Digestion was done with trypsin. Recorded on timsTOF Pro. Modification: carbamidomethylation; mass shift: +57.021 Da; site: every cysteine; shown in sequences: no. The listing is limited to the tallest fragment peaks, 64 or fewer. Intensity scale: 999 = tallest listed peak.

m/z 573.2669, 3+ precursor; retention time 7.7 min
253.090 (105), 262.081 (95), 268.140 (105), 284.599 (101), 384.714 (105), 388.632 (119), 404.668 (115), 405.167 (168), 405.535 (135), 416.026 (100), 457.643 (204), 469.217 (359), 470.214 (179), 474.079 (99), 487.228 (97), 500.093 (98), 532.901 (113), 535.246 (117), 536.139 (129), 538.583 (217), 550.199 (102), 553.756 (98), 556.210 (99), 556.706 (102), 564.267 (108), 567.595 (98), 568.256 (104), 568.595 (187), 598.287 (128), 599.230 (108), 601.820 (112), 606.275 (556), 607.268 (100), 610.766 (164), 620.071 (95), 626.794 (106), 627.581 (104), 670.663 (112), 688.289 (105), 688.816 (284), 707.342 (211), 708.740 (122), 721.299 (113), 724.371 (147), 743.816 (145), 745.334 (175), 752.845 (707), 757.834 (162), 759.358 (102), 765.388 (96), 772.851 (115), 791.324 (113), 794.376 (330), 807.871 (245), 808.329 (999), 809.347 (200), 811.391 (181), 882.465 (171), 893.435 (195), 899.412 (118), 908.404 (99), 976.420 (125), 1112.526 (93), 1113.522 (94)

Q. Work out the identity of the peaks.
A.
469.217: y3
606.275: y4
721.299: y5
808.329: y6
404.668: y6 2+
610.766: y10 2+
688.816: y11 2+
752.845: y12 2+
724.371: b6
811.391: b7
1112.526: b10
976.420: y8-H2O
707.342: b6-NH3
794.376: b7-NH3
893.435: b8-NH3
567.595: prec-NH3 3+
253.090: internal-DH
1113.522: b10 iso1

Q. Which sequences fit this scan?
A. NVQRPESVSDHMYR
Est. probability: 0.99
Other candidates: -

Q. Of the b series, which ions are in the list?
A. b6, b7 and b10.

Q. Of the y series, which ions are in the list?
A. y3, y4, y5, y6, y10, y11 and y12.

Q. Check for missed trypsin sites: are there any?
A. Missed sites: 0.

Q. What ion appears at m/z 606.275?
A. m/z 606.275 is assigned as y4, that is, the last 4 residues (HMYR), charge 1+.